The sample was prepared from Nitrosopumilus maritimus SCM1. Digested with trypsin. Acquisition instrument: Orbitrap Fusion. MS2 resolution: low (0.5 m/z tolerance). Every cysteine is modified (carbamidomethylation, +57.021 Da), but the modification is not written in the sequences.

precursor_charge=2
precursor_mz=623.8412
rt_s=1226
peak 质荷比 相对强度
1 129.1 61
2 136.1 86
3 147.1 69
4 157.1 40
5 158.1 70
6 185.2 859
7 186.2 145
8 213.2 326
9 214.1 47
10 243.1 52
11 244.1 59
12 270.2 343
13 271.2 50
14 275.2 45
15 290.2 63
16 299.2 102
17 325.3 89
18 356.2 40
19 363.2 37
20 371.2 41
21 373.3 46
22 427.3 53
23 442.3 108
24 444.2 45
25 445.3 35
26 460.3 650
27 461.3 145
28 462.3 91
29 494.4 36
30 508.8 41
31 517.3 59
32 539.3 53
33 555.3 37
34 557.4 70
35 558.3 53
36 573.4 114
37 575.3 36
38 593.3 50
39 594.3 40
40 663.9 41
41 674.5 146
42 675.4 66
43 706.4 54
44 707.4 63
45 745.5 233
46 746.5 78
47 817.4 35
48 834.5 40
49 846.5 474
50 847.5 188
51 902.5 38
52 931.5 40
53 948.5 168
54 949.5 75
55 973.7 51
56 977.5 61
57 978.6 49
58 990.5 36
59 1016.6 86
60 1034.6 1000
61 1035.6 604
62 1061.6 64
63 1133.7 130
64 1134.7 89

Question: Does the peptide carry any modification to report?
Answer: Negative.

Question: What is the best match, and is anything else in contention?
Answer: IVGMTATLPSEK
P(correct): 99%

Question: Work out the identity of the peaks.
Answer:
- y1, 147.1
- y3, 363.2
- y4, 460.3
- y7, 745.5
- y8, 846.5
- y9, 977.5
- y10, 1034.6
- y11, 1133.7
- b2, 213.2
- b3, 270.2
- y1-H2O, 129.1
- y4-H2O, 442.3
- y10-H2O, 1016.6
- a2, 185.2
- y5 or b6, 573.4
- y6 or b7, 674.5
- y4 13C, 461.3
- y7 13C, 746.5
- y8 13C, 847.5
- y10 13C, 1035.6
- y11 13C, 1134.7

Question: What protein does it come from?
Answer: DEAD/DEAH box helicase domain protein (Nmar_0944, A9A2C9), residues 161 to 172.

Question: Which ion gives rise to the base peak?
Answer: m/z 1034.6 is assigned as y10, that is, the last 10 residues (GMTATLPSEK), charge 1+.